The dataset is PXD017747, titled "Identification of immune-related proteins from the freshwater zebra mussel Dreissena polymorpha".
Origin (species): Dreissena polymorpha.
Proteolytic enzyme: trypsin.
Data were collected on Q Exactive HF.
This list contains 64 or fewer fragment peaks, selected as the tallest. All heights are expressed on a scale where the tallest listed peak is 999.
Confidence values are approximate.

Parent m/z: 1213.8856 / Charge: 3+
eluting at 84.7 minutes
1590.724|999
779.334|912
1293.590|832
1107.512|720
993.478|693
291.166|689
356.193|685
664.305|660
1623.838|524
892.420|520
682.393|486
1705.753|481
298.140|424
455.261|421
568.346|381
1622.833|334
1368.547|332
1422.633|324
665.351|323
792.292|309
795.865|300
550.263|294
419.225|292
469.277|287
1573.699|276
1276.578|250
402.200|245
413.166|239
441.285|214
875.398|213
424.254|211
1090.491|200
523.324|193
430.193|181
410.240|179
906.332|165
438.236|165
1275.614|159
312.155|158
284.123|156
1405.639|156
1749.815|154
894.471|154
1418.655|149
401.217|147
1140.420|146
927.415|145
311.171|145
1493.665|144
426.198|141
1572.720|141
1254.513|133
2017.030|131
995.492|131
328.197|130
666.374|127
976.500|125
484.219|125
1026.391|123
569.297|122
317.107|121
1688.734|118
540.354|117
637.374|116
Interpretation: IGGQIVNPDVMM[Oxidation]SDFSGGIDPAEWNTLDNMQSGK, 0.50; else IGGQIVNPDVM[Oxidation]MSDFSGGIDPAEWNTLDNMQSGK, 0.45
Positional isomers that this scan does not fully resolve.
Measured neutral mass: 3638.635 Da
Identified fragments, assuming the first: 1590.724 y14 | 779.334 y7 | 1293.590 y11 | 1107.512 y10 | 291.166 y3 | 356.193 b4 | 664.305 y6 | 892.420 y8 | 682.393 b7 | 1705.753 y15 | 298.140 PAE internal | 455.261 QIVN internal | 568.346 b6 | 1422.633 y12 | 795.865 y14²⁺ | 550.263 y5 | 419.225 y4 | 469.277 b5 | 1573.699 y14-NH3 | 402.200 y4-NH3 | 413.166 DPAE internal | 441.285 a5 | 875.398 y8-NH3 | 424.254 IVNP internal | 1090.491 y10-NH3 | 312.155 PDV internal | 284.123 DPA internal | 894.471 b9 | 401.217 y4-H2O | 311.171 VNP internal | 1493.665 y13 | 426.198 VNPD internal | 1572.720 y14-H2O | 328.197 a4 | 484.219 PAEW internal | 1688.734 y15-NH3 | 540.354 a6